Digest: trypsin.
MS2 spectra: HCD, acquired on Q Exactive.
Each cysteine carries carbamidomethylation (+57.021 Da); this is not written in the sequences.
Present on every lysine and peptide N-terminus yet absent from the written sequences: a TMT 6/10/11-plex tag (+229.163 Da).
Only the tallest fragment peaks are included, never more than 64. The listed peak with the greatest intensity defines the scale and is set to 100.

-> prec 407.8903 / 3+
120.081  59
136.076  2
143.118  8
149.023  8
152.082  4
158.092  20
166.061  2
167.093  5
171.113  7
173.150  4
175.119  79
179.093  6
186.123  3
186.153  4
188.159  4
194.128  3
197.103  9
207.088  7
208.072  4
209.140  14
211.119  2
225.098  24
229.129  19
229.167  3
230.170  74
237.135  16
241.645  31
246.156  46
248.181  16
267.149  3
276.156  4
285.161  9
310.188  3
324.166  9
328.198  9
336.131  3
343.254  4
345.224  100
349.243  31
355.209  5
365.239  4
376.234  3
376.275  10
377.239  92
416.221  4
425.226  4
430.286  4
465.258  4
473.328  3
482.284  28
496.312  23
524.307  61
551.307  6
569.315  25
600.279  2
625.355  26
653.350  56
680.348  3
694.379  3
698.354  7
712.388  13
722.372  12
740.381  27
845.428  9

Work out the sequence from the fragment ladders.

The uncharged mass of the precursor at m/z 407.8903 (3+) is 1220.649 Da.

y ladder from the C-terminus, baseline water + proton = 19.018:
y1 175.119: +156.101 = R
y2 246.156: +71.037 = A
y3 345.224: +99.068 = V
y4 482.284: +137.060 = H
y5 569.315: +87.031 = S
y6 698.354: +129.039 = E
y7 845.428: +147.074 = F
Gap between the last y ion and the whole peptide (MH+): 376.23 = F with the terminal +229.16

b ions, from the N-terminus, starting at a proton (1.007):
b1 377.239: +376.232 = F with the terminal +229.16
b2 524.307: +147.068 = F
b3 653.350: +129.043 = E
b4 740.381: +87.031 = S

We match the spectrum to FFESHVAR, calculated mass 1220.650 Da.

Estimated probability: 99%
Peak identities:
| m/z | ion |
|---|---|
| 345.224 | y3 |
| 377.239 | b1 |
| 175.119 | y1 |
| 230.170 | cleaved tag |
| 524.307 | b2 |
| 120.081 | Imm-F |
| 653.350 | b3 |
| 246.156 | y2 |
| 241.645 | y4(2+) |
| 349.243 | a1 |
| 482.284 | y4 |
| 740.381 | b4 |
| 625.355 | a3 |
| 569.315 | y5 |
| 225.098 | internal SH |
| 496.312 | a2 |
| 158.092 | y1-NH3 |
| 229.129 | y2-NH3 |
| 237.135 | internal HV |
| 209.140 | internal HV-CO |
| 712.388 | a4 |
| 722.372 | b4-H2O |
| 324.166 | internal SHV |
| 328.198 | y3-NH3 |
| 285.161 | y5(2+) |
| 845.428 | y7 |
| 197.103 | internal SH-CO |
| 143.118 | internal VA-CO |
| 207.088 | internal SH-H2O |
| 698.354 | y6 |
| 171.113 | internal VA |
| 551.307 | y5-H2O |
| 276.156 | y5-H2O(2+) |
| 465.258 | y4-NH3 |
| 680.348 | y6-H2O |